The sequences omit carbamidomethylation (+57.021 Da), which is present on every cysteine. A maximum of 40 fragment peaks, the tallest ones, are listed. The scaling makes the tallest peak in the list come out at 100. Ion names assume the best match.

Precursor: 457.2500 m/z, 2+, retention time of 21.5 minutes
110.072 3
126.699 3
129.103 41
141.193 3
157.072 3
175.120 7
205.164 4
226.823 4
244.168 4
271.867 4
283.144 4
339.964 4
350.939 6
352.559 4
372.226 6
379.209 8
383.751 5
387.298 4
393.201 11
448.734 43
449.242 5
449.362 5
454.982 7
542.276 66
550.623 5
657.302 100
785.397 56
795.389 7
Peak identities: 175.120 y(1) +R, 379.209 y(3) +GF, 542.276 y(4) +Y, 657.302 y(5) +D, 785.397 y(6) +K, 393.201 y(6)++, 372.226 b(3) +KKD, 448.734 precursor-NH3++
Assignment: KKDYGFR
Probability: 99%
Monoisotopic mass: 912.4818 Da
Explained intensity: 70%
Backbone bonds with an ion: 5 of 6
Residues the ladder does not order: G5-F6

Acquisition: The biological material was derived from Homo sapiens. Protease: trypsin. Fragmentation by HCD.